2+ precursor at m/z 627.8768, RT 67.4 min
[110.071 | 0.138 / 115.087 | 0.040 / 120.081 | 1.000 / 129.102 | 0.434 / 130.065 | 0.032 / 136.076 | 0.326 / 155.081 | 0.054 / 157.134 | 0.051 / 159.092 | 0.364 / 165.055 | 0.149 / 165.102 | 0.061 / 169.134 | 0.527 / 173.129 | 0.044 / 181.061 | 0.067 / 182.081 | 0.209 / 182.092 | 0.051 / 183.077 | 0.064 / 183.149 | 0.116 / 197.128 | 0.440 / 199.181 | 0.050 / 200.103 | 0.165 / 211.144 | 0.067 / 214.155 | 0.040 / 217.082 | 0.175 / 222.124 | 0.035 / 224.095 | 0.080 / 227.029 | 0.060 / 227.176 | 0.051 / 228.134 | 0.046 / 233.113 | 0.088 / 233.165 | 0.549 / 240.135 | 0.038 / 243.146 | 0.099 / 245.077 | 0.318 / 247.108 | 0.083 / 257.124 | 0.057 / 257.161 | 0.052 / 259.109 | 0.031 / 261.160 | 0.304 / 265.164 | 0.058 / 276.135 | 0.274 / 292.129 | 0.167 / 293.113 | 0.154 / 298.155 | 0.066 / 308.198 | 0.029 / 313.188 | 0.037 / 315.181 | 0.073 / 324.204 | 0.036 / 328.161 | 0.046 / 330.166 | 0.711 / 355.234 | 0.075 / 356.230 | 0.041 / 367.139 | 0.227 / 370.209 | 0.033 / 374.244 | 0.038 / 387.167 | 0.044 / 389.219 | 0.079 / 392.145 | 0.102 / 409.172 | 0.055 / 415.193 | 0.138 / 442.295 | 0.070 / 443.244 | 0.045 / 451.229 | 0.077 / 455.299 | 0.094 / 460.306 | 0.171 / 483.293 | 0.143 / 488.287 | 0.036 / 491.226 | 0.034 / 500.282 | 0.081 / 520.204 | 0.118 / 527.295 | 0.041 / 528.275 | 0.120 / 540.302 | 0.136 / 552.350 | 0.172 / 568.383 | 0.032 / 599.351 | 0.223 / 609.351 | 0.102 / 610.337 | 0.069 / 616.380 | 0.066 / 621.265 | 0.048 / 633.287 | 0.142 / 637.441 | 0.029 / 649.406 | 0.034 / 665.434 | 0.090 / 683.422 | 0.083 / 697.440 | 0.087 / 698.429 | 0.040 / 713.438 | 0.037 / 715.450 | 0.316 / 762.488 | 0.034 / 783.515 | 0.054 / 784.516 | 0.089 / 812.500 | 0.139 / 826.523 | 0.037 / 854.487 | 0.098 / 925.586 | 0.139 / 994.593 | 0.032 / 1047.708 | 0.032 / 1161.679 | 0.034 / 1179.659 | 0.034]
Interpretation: FLINKVPLPVD (high)
Formula: C61H99N13O15 | Mass error: +0.5 ppm | Bond coverage: 8 of 10 | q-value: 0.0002 | Protein: Secretoglobin family 3A member 2 (SCGB3A2, Q96PL1) | Residues: 22-32 | Species: Homo sapiens | Observed mass: 1253.739 Da | Residues whose order the peaks leave open: F1-L2, V10-D11
Fragment annotation:
y2: 233.113
y3: 330.166
y5: 540.302
y9: 994.593
b2: 261.160
b3: 374.244
b4: 488.287
b5: 616.380
b6: 715.450
b7: 812.500
b8: 925.586
b2-18: 243.146
b3-18: 356.230
b5-17: 599.351
b6-18: 697.440
b6-17: 698.429
b10-18^2: 552.350
a2: 233.165
internal-PLP: 308.198
internal-INKV: 455.299
immonium F: 120.081

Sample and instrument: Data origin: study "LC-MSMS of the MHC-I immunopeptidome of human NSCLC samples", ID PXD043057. Biological source: Homo sapiens. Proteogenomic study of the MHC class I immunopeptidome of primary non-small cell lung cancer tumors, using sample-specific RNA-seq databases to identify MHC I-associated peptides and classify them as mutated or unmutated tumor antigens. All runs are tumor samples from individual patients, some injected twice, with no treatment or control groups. Conditions of this sample: material: lung tumor tissue; clinical group: non-small cell lung carcinoma; extract: MHC class I immunoprecipitation (W6/32), eluted peptides. The peptides were analyzed without enzymatic digestion. MS/MS acquired on orbitrap.